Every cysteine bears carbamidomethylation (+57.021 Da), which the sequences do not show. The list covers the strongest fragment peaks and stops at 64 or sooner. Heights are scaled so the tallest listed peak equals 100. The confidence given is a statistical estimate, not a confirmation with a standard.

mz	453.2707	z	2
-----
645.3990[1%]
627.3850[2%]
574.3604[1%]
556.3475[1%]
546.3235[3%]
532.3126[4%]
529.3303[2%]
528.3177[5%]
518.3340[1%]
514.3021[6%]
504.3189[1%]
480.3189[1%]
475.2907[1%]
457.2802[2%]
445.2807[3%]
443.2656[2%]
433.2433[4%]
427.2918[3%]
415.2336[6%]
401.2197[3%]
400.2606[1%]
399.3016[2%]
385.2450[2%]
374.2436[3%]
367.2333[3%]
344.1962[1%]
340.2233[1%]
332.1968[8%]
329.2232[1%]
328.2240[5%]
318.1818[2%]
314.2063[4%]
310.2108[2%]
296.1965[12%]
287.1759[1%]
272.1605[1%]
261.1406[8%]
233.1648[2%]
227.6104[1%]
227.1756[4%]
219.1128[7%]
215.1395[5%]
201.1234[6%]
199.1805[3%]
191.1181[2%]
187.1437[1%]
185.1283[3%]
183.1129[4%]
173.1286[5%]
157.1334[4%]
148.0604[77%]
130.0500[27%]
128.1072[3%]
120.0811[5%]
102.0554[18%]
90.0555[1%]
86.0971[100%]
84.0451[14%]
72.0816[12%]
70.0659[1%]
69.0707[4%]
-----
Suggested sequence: VTLIFAIE 99%
Chemical formula: C44H72N8O12; Bonds covered: 6 of 7; Measured neutral mass: 904.527 Da; Residues the ladder does not order: V1-T2
Annotated peaks:
- imm V, 72.0816
- imm E-H2O, 84.0451
- imm L/I, 86.0971
- imm E, 102.0554
- imm F, 120.0811
- y1-H2O, 130.0500
- y1, 148.0604
- AI-CO internal, 157.1334
- a2, 173.1286
- b2-H2O, 183.1129
- AI internal, 185.1283
- TL-CO internal, 187.1437
- FA-CO internal, 191.1181
- LI-CO internal, 199.1805
- b2, 201.1234
- TL internal, 215.1395
- FA internal, 219.1128
- LI internal, 227.1756
- b3-H2O, 296.1965
- TLI-H2O internal, 310.2108
- b3, 314.2063
- TLI internal, 328.2240
- IFA internal, 332.1968
- LIF internal, 374.2436
- b4, 427.2918
- LIFA internal, 445.2807
- TLIF internal, 475.2907
- b5-H2O, 556.3475
- b5, 574.3604
- b6-H2O, 627.3850
- b6, 645.3990

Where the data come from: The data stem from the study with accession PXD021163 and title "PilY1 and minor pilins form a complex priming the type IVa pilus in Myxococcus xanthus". The origin of the sample is Myxococcus xanthus DK 1622. Peptides were produced with trypsin as the protease. The mass spectrometer was Q Exactive.